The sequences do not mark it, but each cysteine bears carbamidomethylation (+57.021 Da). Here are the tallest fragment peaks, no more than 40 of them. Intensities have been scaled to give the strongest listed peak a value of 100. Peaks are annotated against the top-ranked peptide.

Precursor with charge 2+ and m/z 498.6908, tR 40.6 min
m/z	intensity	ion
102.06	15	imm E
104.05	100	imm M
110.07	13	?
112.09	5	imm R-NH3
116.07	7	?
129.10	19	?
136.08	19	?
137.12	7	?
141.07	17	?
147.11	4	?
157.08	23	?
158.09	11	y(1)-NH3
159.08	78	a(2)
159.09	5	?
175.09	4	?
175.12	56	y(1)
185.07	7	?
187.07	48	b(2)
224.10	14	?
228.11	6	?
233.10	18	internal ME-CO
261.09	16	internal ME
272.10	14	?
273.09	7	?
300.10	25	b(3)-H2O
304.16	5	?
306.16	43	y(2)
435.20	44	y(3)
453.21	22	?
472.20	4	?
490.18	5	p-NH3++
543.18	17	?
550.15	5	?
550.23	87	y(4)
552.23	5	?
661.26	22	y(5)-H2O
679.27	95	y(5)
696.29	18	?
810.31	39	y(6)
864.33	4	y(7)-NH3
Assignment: DAMEN[Deamidated]EMR (confidence 0.99)
Mods: deamidation on N5; Precursor error: -1.8 ppm; Matched intensity: 75%; From protein: MICOS complex subunit MIC60 (IMMT, Q16891); Neutral mass: 995.367 Da

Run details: Sample species: Homo sapiens. The sample: material: prostate tissue, FFPE radical prostatectomy; method: Super-SILAC spike-in standard, Q Exactive; extract: whole cell protein extract, FASP digest, SAX fractionation. Protein cleavage by trypsin. Note that fragmentation was by HCD.